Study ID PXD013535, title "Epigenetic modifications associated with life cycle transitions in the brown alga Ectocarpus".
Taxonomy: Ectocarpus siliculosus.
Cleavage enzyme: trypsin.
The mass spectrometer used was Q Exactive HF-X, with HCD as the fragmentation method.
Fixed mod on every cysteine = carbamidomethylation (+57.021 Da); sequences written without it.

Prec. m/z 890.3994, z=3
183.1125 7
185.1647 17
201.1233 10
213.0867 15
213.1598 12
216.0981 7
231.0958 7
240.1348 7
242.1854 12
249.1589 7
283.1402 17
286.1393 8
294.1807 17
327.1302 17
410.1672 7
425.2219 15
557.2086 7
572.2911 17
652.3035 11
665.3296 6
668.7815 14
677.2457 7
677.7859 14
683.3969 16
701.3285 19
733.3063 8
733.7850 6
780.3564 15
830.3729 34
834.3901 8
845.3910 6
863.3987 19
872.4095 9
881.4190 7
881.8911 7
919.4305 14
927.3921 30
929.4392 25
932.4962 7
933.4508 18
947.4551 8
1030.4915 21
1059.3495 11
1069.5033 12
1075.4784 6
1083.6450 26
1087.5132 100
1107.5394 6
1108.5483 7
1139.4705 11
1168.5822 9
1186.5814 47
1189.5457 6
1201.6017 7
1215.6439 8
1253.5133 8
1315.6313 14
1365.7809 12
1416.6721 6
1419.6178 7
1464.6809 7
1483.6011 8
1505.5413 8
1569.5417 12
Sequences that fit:
1) IKFM(ox)EDM(ox)PDNTEVGTVEEFMFK | 99%
Modifications: oxidation on M4 and oxidation on M7; Theoretical neutral mass: 2668.1747 Da; Mass error: +0.6 ppm; Explained intensity: 65%; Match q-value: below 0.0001; Observed mass: 2668.176 Da
Labelled peaks: y_9 at 1087.5132 | y_10 at 1186.5814 | y_6 at 830.3729 | b_7 at 927.3921 | y_7 at 929.4392 | y_8 at 1030.4915 | b_7-CH4SO at 863.3987 | y_5 at 701.3285 | y_2 at 294.1807 | PDN internal at 327.1302 | y_4 at 572.2911 | PD internal at 213.0867 | b_6 at 780.3564 | y_3 at 425.2219 | b_11-H2O²⁺ at 668.7815 | y_11 at 1315.6313 | b_11²⁺ at 677.7859 | y_9-H2O at 1069.5033 | b_2 at 242.1854 | b_9 at 1139.4705 | TV internal at 201.1233 | y_10-H2O at 1168.5822 | EVG internal at 286.1393 | b_12-H2O²⁺ at 733.3063 | b_12 at 1483.6011 | b_10 at 1253.5133 | NT internal at 216.0981 | TE internal at 231.0958 | TV-H2O internal at 183.1125 | y_12 at 1416.6721 | b_12-NH3²⁺ at 733.7850 | b_5 at 665.3296 | b_9-CH4SO at 1075.4784